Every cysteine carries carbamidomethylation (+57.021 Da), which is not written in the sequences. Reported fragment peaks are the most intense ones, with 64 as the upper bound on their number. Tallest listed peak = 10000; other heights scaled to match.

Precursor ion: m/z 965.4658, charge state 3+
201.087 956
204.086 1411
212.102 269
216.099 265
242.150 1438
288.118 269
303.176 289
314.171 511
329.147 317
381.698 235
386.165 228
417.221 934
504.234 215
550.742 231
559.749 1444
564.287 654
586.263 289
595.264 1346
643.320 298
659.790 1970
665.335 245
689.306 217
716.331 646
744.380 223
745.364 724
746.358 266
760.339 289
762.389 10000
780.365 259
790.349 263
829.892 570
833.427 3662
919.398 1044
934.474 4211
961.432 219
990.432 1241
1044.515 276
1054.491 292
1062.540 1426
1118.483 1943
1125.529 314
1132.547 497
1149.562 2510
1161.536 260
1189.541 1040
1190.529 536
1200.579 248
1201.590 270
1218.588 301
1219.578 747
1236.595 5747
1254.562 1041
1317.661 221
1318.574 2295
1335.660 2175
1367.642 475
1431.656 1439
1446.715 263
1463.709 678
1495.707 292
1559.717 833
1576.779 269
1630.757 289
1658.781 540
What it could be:
* AESAAGRM[+15.9949]EAQAELQVSSQTAPTFNQR, 99%
Mods: oxidation on M8; Molecular formula: C118H192N38O45S; Matched intensity: 90%; Bonds covered: 21 of 26; Source protein: Peroxidasin (DPMN_039541, A0A9D4CW58); Location: 49-75; Organism: Dreissena polymorpha; Stretches of unproven order: A1-E2, A4-R7, Q26-R27
Peak labels: y6 762.389; y11 1236.595; y8 934.474; y7 833.427; y10 1149.562; b13 1318.574; y12 1335.660; b13²⁺ 659.790; b11 1118.483; b11²⁺ 559.749; b14 1431.656; internal LQ 242.150; y9 1062.540; b12²⁺ 595.264; b10 990.432; b9 919.398; b12 1189.541; b2 201.087; y3 417.221; b15 1559.717; y11-NH3 1219.578; y6-NH3 745.364; y13 1463.709; y4 564.287; b14²⁺ 716.331; b16²⁺ 829.892; b16 1658.781; internal AEL 314.171; y10-NH3 1132.547; internal EAQ 329.147; b12-CH4SO 1125.529; y11-H2O 1218.588; b7 643.320; b15-CH4SO 1495.707; b11-CH4SO 1054.491; b12-H2O²⁺ 586.263; y2 303.176; y9-H2O 1044.515; b3 288.118; internal SQ 216.099; y13-NH3 1446.715; b8 790.349; a12 1161.536; b15²⁺ 780.365; y5 665.335; y6²⁺ 381.698; b11-H2O²⁺ 550.742; y6-H2O 744.380; y12-H2O 1317.661

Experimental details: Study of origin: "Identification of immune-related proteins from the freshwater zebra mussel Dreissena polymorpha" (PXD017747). The sample was taken from Dreissena polymorpha. Protease for the digest: trypsin. Mass spectrometer used: Q Exactive HF.